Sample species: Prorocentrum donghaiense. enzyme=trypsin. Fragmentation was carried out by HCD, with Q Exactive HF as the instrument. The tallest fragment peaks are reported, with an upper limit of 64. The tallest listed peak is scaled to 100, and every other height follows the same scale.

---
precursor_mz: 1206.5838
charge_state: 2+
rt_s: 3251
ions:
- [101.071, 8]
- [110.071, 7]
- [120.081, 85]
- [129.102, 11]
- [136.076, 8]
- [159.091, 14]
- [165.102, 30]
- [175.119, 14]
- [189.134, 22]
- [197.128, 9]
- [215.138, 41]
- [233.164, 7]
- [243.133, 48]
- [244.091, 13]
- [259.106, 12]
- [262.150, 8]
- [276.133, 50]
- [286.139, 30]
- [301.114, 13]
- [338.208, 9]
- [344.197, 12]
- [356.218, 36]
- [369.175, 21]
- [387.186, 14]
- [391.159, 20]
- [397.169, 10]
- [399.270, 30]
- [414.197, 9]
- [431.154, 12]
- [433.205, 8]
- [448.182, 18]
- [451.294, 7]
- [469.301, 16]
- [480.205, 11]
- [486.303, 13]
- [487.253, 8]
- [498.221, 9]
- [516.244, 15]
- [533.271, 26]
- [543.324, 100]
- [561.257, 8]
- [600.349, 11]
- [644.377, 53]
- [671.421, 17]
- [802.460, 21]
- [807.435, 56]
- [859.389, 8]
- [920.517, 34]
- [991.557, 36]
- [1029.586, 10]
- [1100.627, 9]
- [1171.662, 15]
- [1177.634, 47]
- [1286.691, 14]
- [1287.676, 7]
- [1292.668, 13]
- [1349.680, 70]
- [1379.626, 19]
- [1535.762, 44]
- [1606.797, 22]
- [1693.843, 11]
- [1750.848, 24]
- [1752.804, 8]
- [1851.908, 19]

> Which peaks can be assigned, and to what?
mz,ion
101.071,Imm-Q
120.081,Imm-F
136.076,Imm-Y
159.091,Imm-W
175.119,y1+
197.128,LT-H2O internal
215.138,LT internal
244.091,QD internal
259.106,b2-NH3+
276.133,b2+
286.139,DGL internal
301.114,QDG internal
387.186,DGLT internal
391.159,b3+
414.197,QDGL internal
431.154,b4-NH3+
448.182,b4+
543.324,y5+
644.377,y6+
807.435,y7+
859.389,b9-H2O+
920.517,y8+
991.557,y9+
1177.634,y10+
1292.668,y11+
1349.680,y12+
1535.762,y13+
1606.797,y14+
1693.843,y15+
1750.848,y16+
1851.908,y17+

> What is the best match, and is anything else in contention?
FQDGLTGSAWGDWALYTASPLR
Confidence: 99%

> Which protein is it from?
Uncharacterized protein (PCOR1329_LOCUS72770, A0ABN9X2D2, Prorocentrum cordatum), residues 9 to 30; number of other genes with the same peptide: 3.